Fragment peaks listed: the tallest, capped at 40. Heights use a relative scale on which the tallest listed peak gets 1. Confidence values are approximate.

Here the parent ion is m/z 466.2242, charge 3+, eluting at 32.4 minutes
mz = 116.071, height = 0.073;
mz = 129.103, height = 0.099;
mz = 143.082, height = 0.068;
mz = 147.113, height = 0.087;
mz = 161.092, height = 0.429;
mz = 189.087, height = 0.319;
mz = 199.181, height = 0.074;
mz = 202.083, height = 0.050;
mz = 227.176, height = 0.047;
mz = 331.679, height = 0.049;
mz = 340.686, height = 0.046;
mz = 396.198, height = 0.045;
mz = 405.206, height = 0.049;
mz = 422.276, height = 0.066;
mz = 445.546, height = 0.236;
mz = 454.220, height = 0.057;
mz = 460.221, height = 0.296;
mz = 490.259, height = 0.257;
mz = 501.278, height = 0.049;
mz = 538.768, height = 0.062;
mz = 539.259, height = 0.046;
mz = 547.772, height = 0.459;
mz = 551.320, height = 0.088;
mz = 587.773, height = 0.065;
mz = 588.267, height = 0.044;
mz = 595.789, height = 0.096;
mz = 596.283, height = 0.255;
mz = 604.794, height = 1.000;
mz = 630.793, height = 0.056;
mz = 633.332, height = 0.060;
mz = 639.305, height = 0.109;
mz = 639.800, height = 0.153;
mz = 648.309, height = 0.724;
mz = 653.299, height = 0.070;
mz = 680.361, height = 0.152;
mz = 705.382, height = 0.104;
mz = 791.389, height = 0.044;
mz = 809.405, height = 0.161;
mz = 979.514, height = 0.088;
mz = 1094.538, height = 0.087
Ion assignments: {"604.794": "y_10++", "648.309": "y_11++", "547.772": "y_9++", "161.092": "a_2+", "189.087": "b_2+", "460.221": "p-H2O+++", "490.259": "y_8++", "596.283": "y_10-NH3++", "809.405": "y_6+", "639.800": "y_11-NH3++", "680.361": "y_5+", "639.305": "y_11-H2O++", "129.103": "y_1-H2O+", "595.789": "y_10-H2O++", "551.320": "y_4+", "979.514": "y_8+", "1094.538": "y_9+", "147.113": "y_1+", "422.276": "y_3+", "538.768": "y_9-H2O++", "202.083": "int. SN", "331.679": "y_5-H2O++", "405.206": "y_6++", "539.259": "y_9-NH3++", "340.686": "y_5++", "396.198": "y_6-H2O++", "791.389": "y_6-H2O+", "588.267": "b_6+"}
Candidates, best first:
1. TSNN(+0.98)GLEEEFKK (confident)
Modifications: deamidation on N4
Chemical formula: C59H93N15O24
Calculated mass: 1395.6518 Da
Bond coverage: 9 of 11
Protein: Receptor-type tyrosine-protein phosphatase alpha (PTPRA, P18433)
Position in protein: 528-539
Precursor neutral mass: 1395.651 Da
Stretches of unproven order: G5-L6, F10-K11

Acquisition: The analysed material came from Homo sapiens. How were the ions fragmented? By HCD.